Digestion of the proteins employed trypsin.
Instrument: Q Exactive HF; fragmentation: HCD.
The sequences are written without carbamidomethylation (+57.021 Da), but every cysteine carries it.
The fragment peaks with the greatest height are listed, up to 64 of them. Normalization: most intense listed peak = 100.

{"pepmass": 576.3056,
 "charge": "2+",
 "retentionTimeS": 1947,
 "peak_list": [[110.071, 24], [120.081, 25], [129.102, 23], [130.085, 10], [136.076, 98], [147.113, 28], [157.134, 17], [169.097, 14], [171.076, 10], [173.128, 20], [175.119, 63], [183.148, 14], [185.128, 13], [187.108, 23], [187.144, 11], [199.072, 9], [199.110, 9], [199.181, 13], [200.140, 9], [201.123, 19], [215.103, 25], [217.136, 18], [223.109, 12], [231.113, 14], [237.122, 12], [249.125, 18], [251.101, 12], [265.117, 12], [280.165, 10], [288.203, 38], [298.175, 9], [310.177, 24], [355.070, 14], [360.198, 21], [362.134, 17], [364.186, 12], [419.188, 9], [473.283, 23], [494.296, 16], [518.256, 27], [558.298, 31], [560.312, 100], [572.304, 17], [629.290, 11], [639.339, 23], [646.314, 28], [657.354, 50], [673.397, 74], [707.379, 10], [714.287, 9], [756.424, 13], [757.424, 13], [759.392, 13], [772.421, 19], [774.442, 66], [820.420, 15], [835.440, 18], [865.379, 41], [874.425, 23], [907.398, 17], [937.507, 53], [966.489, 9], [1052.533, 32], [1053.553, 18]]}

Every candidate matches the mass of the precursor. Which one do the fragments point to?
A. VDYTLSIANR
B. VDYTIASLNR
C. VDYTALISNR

Select A (VDYTLSIANR). Number of matched b and y ions: 9 for A, 7 for B and 6 for C.

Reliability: firm, 99%
Fragment assignments: 560.312 is y5; 136.076 is immonium Y; 673.397 is y6; 774.442 is y7; 175.119 is y1; 937.507 is y8; 1052.533 is y9; 518.256 is y9-NH3 2+; 215.103 is b2; 187.108 is a2; 473.283 is y4; 360.198 is y3; 173.128 is internal-LS-CO; 201.123 is internal-LS; 157.134 is internal-IA-CO; 757.424 is y7-NH3; 185.128 is internal-IA; 237.122 is internal-YT-CO; 265.117 is internal-YT
Probable co-eluting peptide: EFDLQVEDR (2+, m/z 575.77): 419.188 is y3; 646.314 is y5; 759.392 is y6; 874.425 is y7